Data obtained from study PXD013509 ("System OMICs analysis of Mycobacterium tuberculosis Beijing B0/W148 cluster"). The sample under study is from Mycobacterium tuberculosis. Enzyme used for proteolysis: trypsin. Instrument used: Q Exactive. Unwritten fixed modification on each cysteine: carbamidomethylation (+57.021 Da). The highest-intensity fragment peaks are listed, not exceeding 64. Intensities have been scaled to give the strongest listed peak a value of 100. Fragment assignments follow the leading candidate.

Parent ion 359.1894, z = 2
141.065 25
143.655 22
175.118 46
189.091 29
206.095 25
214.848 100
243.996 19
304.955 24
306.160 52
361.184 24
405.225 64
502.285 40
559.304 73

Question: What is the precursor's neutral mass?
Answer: 716.364 Da = 2 × (m/z − 1.00728).

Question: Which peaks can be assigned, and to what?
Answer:
- 141.065: b2-H2O
- 175.118: y1
- 306.160: y2
- 405.225: y3
- 502.285: y4
- 559.304: y5

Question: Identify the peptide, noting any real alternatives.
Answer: GTGPVMR (prob. 99%)

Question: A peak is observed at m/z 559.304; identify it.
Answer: What appears at m/z 559.304 is y5, namely the last 5 residues (GPVMR), charge 1+.